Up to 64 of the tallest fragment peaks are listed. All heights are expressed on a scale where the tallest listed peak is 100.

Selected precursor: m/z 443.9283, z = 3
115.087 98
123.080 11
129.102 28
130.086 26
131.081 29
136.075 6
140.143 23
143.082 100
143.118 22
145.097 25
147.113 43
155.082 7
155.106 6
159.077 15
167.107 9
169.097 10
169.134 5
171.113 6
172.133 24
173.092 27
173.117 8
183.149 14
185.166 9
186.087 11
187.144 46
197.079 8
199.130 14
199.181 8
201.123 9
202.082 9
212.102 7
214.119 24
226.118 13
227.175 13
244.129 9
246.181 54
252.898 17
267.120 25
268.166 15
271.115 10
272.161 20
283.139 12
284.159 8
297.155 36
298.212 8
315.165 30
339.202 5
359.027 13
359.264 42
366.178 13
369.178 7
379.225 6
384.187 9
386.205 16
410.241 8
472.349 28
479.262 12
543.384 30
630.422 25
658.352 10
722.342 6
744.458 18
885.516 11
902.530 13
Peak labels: {"147.113": "y1", "246.181": "y2", "359.264": "y3", "472.349": "y4", "543.384": "y5", "630.422": "y6", "744.458": "y7", "902.530": "y9", "143.082": "b2", "214.119": "b3", "315.165": "b4", "129.102": "y1-H2O", "130.086": "y1-NH3", "297.155": "b4-H2O", "410.241": "b5-H2O", "115.087": "a2", "131.081": "int. SA-CO", "145.097": "int. AT-CO", "155.082": "int. AT-H2O", "159.077": "int. SA", "173.092": "int. AT", "186.087": "int. AN", "199.181": "int. LI-CO", "201.123": "int. IS", "202.082": "int. NS", "226.118": "int. AAT-H2O", "227.175": "int. LI", "244.129": "int. AAT", "272.161": "int. ISA", "298.212": "int. ALI", "386.205": "int. ISAN"}
Call: AAATISANSALIVK
Probability: 99%
PTMs: none
Intensity explained: 67%
Backbone bonds with an ion: 11 of 13
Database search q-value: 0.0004
Organism: Synechococcus sp.
Precursor neutral mass: 1328.763 Da

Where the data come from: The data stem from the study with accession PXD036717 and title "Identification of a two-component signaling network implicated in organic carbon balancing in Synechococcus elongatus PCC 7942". Taxonomy: Synechococcus elongatus PCC 7942 = FACHB-805. APEX2 proximity labeling with biotin phenol and H2O2, streptavidin enrichment, SDS-PAGE, in-gel trypsin digestion; nanoLC C18 with Easy-nLC 1000, Q Exactive, top-15 DDA with HCD. Experimental condition: strain: PCC 7942; material: cells; genotype: sucrose export strain (CscB-SPS); extract: streptavidin-enriched biotinylated proteins; comparison: CikB-APEX2 bait versus parent strain without fusion. The peptides come from proteins digested with trypsin. The peptides were measured on Q Exactive. Fragment m/z values are singly charged equivalents where a charge could be assigned, and as recorded otherwise.